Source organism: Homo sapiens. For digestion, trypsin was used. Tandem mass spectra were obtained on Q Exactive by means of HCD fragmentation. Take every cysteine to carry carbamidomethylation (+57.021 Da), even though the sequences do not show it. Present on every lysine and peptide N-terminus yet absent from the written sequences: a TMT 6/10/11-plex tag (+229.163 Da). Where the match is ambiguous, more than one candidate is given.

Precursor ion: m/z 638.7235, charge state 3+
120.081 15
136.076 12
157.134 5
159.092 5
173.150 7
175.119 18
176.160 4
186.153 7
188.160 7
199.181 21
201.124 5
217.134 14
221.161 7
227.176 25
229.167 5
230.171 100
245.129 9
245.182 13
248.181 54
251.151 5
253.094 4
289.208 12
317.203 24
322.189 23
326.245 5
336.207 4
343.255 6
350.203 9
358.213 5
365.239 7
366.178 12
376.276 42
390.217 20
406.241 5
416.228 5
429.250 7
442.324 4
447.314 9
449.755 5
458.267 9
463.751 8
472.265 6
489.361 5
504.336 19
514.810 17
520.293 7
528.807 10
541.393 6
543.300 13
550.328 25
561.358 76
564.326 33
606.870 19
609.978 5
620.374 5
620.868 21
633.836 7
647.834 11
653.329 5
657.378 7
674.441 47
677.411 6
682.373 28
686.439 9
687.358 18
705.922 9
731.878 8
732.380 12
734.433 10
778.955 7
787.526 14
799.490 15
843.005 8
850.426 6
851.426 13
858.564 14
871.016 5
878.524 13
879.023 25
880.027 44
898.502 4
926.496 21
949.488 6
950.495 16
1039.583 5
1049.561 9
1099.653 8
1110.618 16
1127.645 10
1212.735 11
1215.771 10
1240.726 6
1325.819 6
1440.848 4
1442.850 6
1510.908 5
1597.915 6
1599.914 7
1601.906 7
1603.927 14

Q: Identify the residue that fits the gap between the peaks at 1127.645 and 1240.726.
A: The step is 113.081; leucine or isoleucine (L/I) has residue mass 113.084 and matches it.

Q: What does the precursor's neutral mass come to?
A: A neutral mass of 1913.149 Da follows from (m/z − 1.00728) × 3.

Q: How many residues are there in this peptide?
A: 14 amino acid residues.

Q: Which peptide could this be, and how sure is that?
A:
#1 SPERPFLAILGGAK, secure, 99%

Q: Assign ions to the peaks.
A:
230.171 whole tag
561.358 y(4)
674.441 y(5)
376.276 y(1)
564.326 b(8) 2+
682.373 b(4)-NH3
227.176 internal IL
317.203 b(1)
926.496 b(6)-NH3
620.868 b(9) 2+
199.181 internal IL-CO
390.217 b(5)-NH3 2+
504.336 y(3)
1110.618 b(8)-NH3
799.490 y(13) 2+
120.081 F immonium
787.526 y(6)
217.134 internal PF-CO
858.564 y(7)
543.300 b(3)
289.208 a(1)
1212.735 a(9)
734.433 b(12) 2+
1127.645 b(8)
1215.771 y(10)
528.807 b(7) 2+
350.203 b(4) 2+
447.314 y(2)
705.922 b(11) 2+
245.129 internal PF
686.439 y(11) 2+
1099.653 a(8)
463.751 b(6)-NH3 2+
520.293 b(7)-NH3 2+
429.250 internal PFLA
1240.726 b(9)
677.411 b(10) 2+
472.265 b(6) 2+
1039.583 b(7)-NH3
358.213 internal PFL

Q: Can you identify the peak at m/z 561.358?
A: That's y(4) at m/z 561.358, in other words the last 4 residues (GGAK), charge 1+.